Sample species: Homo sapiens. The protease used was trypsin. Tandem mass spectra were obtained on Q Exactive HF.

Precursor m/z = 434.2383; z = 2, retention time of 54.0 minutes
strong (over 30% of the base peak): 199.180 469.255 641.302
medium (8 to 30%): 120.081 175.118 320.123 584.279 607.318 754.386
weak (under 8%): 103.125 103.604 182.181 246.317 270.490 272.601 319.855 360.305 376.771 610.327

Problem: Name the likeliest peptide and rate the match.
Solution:
#1 LLGDFFR, probability 0.99

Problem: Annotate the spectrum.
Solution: y1 at 175.118; y3 at 469.255; y4 at 584.279; y5 at 641.302; y6 at 754.386; a2 at 199.180; internal-GDF at 320.123; Imm-F at 120.081

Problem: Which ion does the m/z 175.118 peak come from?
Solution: Peak at m/z 175.118, assigned y1: the last residue (R), charge 1+.

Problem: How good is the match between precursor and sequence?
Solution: The mass error is -3.4 ppm, as the calculated m/z is 434.2398.

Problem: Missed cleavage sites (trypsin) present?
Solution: None were missed.

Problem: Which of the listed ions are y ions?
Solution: y1, y3, y4, y5 and y6.